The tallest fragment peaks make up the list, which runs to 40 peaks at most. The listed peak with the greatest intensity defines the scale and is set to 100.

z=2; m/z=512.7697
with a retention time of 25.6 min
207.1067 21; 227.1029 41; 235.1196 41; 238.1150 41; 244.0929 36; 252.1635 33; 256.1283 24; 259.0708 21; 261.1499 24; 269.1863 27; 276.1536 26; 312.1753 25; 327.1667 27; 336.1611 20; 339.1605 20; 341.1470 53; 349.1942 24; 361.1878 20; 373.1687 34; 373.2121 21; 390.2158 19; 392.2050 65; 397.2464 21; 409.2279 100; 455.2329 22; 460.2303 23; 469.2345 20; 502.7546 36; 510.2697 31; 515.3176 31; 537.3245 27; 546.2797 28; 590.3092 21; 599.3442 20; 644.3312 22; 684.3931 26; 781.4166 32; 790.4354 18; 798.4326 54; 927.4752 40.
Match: PENFKPHR
Assignment confidence: almost certain, 99%
Next best: n/a
Molecular formula: C46H69N15O12
Calculated mass: 1023.5250 Da
Mass error: -0.2 ppm
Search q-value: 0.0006
Measured neutral mass: 1023.525 Da
Specificity: one end was not made by the enzyme
Order taken from the database: H7-R8
What each peak is:
m/z 312.18: y2
m/z 409.23: y3
m/z 537.32: y4
m/z 684.39: y5
m/z 798.43: y6
m/z 927.48: y7
m/z 227.10: b2
m/z 341.15: b3
m/z 392.21: y3-NH3
m/z 781.42: y6-NH3
m/z 455.23: y7-H2O 2+

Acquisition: Taxonomy: Arabidopsis thaliana. Digestion: trypsin. The data come from maXis.